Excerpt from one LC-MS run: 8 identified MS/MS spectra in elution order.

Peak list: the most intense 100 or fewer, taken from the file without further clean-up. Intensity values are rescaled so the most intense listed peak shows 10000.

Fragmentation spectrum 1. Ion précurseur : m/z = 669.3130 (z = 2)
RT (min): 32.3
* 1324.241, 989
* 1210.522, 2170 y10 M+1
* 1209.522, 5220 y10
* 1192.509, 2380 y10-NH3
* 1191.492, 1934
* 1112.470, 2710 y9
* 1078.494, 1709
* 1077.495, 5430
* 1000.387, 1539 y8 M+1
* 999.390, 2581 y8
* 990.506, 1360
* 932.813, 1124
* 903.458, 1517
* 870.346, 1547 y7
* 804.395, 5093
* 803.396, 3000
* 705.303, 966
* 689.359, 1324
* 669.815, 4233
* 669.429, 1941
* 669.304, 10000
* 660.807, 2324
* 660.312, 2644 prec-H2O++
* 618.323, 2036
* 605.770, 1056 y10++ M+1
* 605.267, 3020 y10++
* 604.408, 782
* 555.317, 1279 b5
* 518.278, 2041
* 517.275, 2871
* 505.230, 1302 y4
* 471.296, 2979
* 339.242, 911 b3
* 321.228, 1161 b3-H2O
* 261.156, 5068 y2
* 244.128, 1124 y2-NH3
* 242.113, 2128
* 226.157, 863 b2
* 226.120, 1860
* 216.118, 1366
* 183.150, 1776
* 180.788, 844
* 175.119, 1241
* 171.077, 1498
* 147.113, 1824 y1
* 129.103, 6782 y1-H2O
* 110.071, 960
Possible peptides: {"KPLESYDEDNK": "confident"}
Mods: none | Elemental formula: C57H88N14O23
Probably co-isolated: STASSVNATPSSAR/2 at m/z 668.33, with 175.119 [y1], 517.275 [y5], 618.323 [y6], 689.359 [y7], 803.396 [y8]

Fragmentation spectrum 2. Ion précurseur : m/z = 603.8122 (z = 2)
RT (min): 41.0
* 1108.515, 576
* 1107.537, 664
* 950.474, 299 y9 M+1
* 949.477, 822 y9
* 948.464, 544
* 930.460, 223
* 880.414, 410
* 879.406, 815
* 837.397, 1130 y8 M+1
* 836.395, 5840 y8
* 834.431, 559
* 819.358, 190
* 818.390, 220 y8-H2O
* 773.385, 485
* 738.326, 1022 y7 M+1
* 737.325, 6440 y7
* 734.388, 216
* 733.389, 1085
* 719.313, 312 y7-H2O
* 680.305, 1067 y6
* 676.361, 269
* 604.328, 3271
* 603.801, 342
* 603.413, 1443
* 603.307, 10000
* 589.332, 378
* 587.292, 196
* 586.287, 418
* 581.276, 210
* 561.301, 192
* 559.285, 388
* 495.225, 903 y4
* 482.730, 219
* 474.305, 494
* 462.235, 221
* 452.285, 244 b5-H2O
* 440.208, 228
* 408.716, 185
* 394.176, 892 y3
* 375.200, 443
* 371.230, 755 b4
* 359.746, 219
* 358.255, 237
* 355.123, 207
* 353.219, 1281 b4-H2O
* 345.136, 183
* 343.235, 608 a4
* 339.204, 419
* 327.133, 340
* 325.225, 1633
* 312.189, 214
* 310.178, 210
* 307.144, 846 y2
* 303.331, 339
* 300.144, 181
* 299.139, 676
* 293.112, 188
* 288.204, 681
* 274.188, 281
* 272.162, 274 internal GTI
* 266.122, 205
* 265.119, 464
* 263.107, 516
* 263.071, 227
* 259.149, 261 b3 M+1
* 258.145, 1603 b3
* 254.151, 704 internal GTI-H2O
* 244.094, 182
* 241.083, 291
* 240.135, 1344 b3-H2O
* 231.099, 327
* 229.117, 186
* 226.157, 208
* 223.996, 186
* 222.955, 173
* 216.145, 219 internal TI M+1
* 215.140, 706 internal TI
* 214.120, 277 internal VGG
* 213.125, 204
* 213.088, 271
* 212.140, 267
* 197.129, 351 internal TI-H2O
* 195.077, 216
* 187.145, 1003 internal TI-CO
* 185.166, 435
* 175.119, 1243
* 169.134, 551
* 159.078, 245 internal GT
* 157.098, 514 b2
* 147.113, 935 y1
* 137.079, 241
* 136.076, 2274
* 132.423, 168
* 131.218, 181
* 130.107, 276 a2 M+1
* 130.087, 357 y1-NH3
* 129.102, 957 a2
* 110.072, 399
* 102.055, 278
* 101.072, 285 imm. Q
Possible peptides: {"VGTIVGGQTSC[Carbamidomethyl]K": "confident"}
Mods: carbamidomethylation on C11 | Elemental formula: C49H87N15O18S

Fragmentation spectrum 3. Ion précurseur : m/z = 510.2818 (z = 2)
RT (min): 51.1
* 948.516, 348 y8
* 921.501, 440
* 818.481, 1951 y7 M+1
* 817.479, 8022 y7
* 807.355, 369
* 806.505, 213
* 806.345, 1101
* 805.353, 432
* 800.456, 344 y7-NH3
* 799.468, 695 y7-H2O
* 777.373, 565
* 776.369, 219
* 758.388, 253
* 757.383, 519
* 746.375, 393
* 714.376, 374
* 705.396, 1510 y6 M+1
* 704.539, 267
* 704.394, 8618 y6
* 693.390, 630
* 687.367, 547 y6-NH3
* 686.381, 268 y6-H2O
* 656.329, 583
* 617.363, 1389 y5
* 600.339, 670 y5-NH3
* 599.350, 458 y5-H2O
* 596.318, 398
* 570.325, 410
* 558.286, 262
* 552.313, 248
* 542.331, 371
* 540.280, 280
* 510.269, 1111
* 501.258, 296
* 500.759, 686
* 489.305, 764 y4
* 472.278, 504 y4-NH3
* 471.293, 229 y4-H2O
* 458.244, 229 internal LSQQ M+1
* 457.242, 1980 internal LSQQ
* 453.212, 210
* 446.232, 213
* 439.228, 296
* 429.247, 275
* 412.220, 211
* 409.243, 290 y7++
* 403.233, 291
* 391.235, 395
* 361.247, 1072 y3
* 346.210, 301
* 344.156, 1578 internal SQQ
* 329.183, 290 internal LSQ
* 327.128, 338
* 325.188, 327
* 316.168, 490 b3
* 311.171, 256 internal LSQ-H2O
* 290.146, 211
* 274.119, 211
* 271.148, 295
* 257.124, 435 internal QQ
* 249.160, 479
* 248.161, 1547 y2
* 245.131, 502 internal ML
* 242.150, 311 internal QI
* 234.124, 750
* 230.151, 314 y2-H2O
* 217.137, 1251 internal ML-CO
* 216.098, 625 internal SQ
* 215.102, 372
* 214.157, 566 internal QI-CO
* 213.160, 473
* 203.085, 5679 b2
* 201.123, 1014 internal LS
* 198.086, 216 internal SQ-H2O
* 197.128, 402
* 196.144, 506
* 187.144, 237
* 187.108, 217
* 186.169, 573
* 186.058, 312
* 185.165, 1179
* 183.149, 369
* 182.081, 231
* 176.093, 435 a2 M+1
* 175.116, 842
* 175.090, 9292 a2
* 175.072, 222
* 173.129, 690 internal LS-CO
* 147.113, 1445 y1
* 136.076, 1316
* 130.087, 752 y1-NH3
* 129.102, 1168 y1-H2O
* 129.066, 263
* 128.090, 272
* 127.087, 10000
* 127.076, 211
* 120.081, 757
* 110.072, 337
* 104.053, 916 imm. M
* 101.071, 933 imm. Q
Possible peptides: {"AMLSQQITK": "confident"}
Mods: none | Elemental formula: C43H78N12O14S

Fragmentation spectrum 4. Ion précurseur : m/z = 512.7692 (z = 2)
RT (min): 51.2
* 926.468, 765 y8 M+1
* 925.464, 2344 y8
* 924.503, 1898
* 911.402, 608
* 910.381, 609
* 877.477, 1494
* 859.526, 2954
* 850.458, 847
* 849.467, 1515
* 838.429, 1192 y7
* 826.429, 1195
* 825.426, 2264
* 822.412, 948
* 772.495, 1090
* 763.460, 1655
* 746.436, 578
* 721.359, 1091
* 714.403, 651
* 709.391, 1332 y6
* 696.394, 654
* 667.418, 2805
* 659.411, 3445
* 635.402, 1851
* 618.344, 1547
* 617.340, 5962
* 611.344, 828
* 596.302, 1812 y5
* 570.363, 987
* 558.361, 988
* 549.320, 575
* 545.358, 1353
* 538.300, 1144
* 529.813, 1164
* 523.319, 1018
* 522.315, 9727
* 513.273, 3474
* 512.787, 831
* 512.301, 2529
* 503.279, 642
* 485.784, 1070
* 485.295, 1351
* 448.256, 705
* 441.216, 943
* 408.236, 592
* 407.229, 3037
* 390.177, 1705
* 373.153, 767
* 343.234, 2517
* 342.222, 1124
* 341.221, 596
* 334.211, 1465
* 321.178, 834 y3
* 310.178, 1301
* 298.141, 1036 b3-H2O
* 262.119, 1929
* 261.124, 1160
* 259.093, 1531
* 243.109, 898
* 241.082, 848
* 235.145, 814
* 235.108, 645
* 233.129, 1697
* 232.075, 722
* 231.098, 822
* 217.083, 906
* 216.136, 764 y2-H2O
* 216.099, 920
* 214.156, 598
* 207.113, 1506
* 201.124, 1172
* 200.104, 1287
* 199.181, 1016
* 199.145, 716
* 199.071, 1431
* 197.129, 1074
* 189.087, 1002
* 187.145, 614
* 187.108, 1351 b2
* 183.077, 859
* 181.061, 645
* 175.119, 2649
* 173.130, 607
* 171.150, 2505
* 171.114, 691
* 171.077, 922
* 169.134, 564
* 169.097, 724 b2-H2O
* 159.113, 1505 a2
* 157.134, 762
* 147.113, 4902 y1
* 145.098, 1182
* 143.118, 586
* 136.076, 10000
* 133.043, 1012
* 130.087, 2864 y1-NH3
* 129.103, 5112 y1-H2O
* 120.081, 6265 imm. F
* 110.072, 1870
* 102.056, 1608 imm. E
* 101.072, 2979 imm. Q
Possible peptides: {"VSEIFQSSK": "confident"}
Mods: none | Elemental formula: C45H73N11O16

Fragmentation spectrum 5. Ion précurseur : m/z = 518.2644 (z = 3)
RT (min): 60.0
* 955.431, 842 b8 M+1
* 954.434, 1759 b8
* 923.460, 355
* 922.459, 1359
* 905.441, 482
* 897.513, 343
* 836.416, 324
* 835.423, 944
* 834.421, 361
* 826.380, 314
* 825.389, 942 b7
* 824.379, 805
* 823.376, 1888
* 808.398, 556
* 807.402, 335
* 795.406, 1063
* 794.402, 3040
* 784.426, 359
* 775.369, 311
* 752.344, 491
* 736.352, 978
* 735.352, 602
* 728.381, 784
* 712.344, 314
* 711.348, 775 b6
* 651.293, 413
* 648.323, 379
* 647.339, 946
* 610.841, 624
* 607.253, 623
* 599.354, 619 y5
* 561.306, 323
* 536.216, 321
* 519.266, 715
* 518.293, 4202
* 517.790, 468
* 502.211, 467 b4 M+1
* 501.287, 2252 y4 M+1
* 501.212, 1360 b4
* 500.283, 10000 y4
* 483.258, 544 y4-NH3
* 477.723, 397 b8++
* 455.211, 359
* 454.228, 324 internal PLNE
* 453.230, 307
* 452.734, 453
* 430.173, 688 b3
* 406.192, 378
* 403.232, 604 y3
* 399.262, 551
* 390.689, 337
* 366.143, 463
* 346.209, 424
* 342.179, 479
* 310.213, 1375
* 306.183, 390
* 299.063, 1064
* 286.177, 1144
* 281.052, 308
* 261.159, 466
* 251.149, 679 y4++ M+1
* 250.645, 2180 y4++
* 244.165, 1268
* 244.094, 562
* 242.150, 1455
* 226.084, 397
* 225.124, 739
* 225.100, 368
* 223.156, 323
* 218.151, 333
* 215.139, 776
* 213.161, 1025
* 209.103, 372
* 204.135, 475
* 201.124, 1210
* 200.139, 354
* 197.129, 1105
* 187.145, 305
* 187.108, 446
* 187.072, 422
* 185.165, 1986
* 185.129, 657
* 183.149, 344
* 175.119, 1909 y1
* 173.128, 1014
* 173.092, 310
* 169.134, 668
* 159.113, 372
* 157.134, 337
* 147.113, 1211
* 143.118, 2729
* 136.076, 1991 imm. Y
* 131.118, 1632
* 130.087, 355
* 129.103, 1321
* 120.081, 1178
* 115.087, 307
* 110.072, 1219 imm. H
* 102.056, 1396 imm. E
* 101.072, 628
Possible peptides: {"YEHAPLNEVPVER": "confident"}
Mods: none | Elemental formula: C69H105N19O22
Probably co-isolated: LSVSEISDGK/2 at m/z 517.77, with 147.113 [y1], 201.124 [b2], 204.135 [y2], 406.192 [y4], 648.323 [y6], 735.352 [y7], 834.421 [y8]

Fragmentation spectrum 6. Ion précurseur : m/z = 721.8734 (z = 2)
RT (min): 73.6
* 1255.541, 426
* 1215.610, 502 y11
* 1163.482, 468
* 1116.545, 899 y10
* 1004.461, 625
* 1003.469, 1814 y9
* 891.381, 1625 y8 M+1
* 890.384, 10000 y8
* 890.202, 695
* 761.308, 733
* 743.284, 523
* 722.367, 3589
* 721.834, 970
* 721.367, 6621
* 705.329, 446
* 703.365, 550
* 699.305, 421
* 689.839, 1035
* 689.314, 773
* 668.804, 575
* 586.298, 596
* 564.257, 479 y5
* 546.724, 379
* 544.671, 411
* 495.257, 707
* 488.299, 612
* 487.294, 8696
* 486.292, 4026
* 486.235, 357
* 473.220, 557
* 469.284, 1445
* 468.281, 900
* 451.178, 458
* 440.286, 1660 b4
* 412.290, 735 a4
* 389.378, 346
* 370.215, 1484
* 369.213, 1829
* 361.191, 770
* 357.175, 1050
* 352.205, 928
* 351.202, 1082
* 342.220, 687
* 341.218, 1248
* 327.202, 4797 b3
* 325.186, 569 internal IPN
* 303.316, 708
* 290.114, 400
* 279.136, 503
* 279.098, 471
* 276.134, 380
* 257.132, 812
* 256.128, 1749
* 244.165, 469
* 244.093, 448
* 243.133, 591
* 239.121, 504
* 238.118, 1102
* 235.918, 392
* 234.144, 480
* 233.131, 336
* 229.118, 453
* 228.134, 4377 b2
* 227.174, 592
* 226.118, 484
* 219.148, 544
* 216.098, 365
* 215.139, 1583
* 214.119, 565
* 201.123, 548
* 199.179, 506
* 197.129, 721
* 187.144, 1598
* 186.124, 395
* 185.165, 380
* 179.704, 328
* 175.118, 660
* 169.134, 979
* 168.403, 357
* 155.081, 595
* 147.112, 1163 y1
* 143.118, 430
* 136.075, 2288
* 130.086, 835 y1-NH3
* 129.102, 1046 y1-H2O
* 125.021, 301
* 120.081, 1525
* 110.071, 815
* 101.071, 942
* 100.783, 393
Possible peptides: {"LNVLIPNDSNSEK": "probable"}
Mods: none | Elemental formula: C61H103N17O23

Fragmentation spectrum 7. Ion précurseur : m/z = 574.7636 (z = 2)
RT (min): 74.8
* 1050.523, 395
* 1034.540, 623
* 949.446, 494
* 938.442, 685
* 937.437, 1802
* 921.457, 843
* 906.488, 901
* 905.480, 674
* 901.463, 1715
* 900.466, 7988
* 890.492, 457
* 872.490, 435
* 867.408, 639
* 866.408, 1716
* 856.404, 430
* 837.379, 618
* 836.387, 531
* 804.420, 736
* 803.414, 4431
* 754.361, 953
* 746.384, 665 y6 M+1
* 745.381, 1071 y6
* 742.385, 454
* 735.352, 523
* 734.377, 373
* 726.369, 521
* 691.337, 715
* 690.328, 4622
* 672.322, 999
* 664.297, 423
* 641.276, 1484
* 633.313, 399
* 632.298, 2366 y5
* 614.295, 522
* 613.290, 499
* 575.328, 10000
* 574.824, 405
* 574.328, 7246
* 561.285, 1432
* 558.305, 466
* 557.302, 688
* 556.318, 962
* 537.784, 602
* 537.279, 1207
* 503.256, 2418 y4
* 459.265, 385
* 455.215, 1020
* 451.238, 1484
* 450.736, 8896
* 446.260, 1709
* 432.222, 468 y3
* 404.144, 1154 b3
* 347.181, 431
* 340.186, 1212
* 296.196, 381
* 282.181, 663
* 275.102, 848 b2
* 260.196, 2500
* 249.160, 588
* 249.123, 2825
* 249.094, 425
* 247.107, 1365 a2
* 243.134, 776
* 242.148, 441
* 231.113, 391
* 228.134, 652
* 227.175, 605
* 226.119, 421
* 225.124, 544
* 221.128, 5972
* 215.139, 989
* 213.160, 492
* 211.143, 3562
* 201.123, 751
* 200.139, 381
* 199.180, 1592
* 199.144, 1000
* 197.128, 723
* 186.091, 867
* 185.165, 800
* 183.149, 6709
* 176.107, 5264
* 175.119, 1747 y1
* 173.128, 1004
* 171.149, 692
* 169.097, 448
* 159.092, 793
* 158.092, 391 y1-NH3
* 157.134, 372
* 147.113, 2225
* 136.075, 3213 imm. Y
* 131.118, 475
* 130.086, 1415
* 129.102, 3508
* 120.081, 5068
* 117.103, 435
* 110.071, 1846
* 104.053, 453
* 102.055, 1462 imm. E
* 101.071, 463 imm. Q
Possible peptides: {"[Gln->pyro-Glu]-QYELEAQER": "probable"}
Mods: cyclisation to pyroglutamate on the N-terminus | Elemental formula: C49H73N13O19
Probably co-isolated: FTPLEDGELK/2 at m/z 574.80, with 147.113 [y1], 249.123 [b2], 260.196 [y2], 446.260 [y4], 561.285 [y5], 690.328 [y6], 803.414 [y7], 900.466 [y8]

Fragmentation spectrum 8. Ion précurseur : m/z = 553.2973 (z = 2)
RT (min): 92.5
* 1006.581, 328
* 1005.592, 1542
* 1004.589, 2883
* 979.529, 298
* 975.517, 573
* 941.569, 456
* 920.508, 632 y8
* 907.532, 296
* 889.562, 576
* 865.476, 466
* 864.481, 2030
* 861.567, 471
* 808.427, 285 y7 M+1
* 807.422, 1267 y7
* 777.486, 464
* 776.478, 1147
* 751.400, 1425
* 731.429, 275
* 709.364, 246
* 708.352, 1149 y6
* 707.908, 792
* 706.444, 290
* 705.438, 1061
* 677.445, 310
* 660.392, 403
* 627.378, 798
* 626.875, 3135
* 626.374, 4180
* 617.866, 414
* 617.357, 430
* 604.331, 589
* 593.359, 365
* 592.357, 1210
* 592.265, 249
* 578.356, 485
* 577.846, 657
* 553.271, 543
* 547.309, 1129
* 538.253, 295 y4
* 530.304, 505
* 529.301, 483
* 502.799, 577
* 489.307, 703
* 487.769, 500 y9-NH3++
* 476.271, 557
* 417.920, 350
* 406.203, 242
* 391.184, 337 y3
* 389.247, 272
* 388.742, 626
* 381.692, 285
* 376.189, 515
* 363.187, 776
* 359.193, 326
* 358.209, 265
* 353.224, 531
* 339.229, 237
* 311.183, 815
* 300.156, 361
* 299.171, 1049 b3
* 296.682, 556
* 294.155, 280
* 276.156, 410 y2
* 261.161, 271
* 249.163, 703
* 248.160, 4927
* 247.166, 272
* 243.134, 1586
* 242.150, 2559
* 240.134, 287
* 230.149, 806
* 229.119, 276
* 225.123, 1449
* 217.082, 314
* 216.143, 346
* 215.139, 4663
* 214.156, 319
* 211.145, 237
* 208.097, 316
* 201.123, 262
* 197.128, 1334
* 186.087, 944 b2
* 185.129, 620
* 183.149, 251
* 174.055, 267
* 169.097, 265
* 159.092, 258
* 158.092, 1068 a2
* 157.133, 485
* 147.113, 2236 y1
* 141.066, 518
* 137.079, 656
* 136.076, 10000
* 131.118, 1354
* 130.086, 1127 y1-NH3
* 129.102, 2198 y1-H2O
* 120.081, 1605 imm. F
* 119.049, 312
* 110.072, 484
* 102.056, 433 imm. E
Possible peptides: {"NALVGLFDEK": "confident"}
Mods: none | Elemental formula: C50H80N12O16

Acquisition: Enzyme used for proteolysis: trypsin. Fragmentation mode: HCD.